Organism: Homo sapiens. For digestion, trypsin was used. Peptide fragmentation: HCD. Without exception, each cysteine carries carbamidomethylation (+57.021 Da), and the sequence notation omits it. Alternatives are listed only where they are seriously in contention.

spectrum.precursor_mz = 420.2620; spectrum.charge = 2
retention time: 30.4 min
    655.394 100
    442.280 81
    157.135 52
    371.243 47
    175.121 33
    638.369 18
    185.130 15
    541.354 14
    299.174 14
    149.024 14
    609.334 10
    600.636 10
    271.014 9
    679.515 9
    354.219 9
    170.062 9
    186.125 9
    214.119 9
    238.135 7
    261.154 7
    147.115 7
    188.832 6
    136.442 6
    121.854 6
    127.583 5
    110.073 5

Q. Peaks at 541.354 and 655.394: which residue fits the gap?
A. It works out to 114.040, which fits asparagine (N) (residue mass 114.043).

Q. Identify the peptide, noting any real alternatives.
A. ALNVAPVR
Probability correct: 99%

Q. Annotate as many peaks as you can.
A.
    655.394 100 y(6)
    442.280 81 y(4)
    157.135 52 a(2)
    371.243 47 y(3)
    175.121 33 y(1)
    638.369 18 y(6)-NH3
    185.130 15 b(2)
    541.354 14 y(5)
    299.174 14 b(3)
    149.024 14 none
    609.334 10 none
    600.636 10 none
    271.014 9 none
    679.515 9 none
    354.219 9 y(3)-NH3
    170.062 9 none
    186.125 9 NV-CO internal
    214.119 9 NV internal
    238.135 7 none
    261.154 7 none
    147.115 7 none
    188.832 6 none
    136.442 6 none
    121.854 6 none
    127.583 5 none
    110.073 5 none

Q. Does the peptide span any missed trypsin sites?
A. There are none.

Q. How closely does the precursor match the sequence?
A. By calculation the m/z is 420.2585, which means an error of +8.3 ppm.

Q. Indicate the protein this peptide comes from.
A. Muscleblind-like protein 2 (MBNL2, Q5VZF2), residues 2 to 9.